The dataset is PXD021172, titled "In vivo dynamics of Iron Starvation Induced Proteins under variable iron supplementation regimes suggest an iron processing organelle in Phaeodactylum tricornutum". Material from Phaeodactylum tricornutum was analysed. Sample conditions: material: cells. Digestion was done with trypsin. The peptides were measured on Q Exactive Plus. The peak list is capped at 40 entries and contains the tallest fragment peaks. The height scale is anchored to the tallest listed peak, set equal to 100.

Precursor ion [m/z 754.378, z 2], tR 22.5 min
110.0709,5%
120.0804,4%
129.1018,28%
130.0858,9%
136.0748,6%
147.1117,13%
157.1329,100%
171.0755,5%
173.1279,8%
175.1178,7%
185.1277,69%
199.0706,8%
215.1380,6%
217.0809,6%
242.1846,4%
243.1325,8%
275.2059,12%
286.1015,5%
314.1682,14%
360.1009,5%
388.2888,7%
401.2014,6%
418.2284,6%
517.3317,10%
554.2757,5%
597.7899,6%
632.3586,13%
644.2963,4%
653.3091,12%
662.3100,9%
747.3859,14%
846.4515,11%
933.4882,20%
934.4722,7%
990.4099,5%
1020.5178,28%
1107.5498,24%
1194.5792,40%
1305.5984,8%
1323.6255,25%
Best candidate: ALESSSSVDDELKK
Reliability: 0.99
PTMs: none; Elemental formula: C62H106N16O27; Monoisotopic mass: 1506.7413 Da; Intensity explained: 88%; Protein: PspA/IM30 family protein (PTTT1_LOCUS54955, A0A8J9U0R0); Protein positions: 173-186; Precursor neutral mass: 1506.741 Da
Fragment assignments: y1-H2O 129.1018; y1-NH3 130.0858; y1 147.1117; a2 157.1329; b2 185.1277; int(ES-H2O) 199.0706; int(LE-CO) 215.1380; int(ES) 217.0809; int(LK) 242.1846; int(LE) 243.1325; y2 275.2059; b3 314.1682; int(DDE) 360.1009; y3 388.2888; b4 401.2014; y4 517.3317; y10^2+ 554.2757; y11^2+ 597.7899; y5 632.3586; y12-H2O^2+ 653.3091; y6 747.3859; y7 846.4515; y8 933.4882; y9 1020.5178; y10 1107.5498; y11 1194.5792; y12-H2O 1305.5984; y12 1323.6255